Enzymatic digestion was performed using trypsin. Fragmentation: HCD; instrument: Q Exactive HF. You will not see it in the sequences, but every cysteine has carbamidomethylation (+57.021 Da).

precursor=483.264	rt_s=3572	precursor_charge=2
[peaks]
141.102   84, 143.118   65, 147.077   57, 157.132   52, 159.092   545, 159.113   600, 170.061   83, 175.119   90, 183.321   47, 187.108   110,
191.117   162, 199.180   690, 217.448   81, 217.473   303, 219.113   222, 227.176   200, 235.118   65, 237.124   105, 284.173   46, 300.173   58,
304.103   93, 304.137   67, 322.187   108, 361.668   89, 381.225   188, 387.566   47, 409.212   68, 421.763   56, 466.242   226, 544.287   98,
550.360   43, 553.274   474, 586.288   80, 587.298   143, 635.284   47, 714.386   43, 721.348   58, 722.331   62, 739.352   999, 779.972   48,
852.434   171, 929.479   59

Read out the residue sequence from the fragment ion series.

The neutral mass is 964.513 Da for the 2+ precursor at m/z 483.264.

The y series goes from the C-terminus, and its starting value is water plus a proton (19.018):
y1 175.119: +156.101 = R
y3 409.212: +234.093 = a gap that could be A + Y, or F + S, or H + P
y4 466.242: +57.030 = G
y5 553.274: +87.032 = S
y6 739.352: +186.078 = W
y7 852.434: +113.082 = L/I
From the final y ion to the full peptide (MH+): 113.09 = L/I

That gives LLWSG[234.093 Da]R; these steps do not settle the rest. L = Leu or Ile.

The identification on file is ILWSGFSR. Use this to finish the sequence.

The gap of 234.093 is FS, calculated 234.100.
The peptide's calculated mass is 964.513 Da.

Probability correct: 0.99
What each peak is:
| m/z | ion |
|---|---|
| 739.352 | y6 |
| 199.180 | a2 |
| 159.092 | immonium W |
| 553.274 | y5 |
| 466.242 | y4 |
| 227.176 | b2 |
| 852.434 | y7 |
| 175.119 | y1 |
| 361.668 | y6-NH3^2 |
| 409.212 | y3 |
| 722.331 | y6-NH3 |
| 721.348 | y6-H2O |
| 300.173 | internal LW |